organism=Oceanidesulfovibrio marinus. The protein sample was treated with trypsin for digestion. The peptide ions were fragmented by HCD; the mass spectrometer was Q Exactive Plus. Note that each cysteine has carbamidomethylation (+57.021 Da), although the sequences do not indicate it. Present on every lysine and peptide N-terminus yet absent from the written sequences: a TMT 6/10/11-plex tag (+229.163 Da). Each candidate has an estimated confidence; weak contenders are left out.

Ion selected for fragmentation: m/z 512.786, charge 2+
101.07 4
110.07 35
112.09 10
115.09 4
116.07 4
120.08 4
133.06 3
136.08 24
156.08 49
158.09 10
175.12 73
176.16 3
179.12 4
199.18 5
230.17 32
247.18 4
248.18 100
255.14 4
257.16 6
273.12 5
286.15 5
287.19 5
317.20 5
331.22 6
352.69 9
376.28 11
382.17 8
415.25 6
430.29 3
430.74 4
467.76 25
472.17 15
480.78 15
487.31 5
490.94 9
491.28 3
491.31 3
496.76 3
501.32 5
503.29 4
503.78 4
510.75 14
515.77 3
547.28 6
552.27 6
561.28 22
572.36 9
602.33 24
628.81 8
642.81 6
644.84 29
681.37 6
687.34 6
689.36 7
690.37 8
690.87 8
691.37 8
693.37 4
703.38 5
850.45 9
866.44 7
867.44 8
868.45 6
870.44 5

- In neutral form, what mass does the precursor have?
  1023.557 Da, which is the difference m/z − 1.00728 multiplied by 2.

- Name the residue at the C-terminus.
  Residue: arginine (R).

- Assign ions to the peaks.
  175.12 y1; 317.20 b1; 430.29 b2; 501.32 b3; 572.36 b4; 850.45 b6; 158.09 y1-NH3; 273.12 y2-NH3; 503.78 p-H2O 2+; 112.09 imm. R-NH3; 136.08 imm. Y; 230.17 whole tag

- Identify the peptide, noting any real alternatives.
  SLAAYDR
Probability: 0.90

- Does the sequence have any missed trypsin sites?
  No.

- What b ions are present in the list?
  b1, b2, b3, b4 and b6.

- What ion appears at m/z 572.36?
  The ion b4 gives the peak at m/z 572.36; it corresponds to the first 4 residues (SLAA), charge 1+.

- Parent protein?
  GTP-binding protein HSR1 (DQK91_11945, A0A6P1ZGG6), residues 319 to 325 (other genes whose proteins hold it: 1).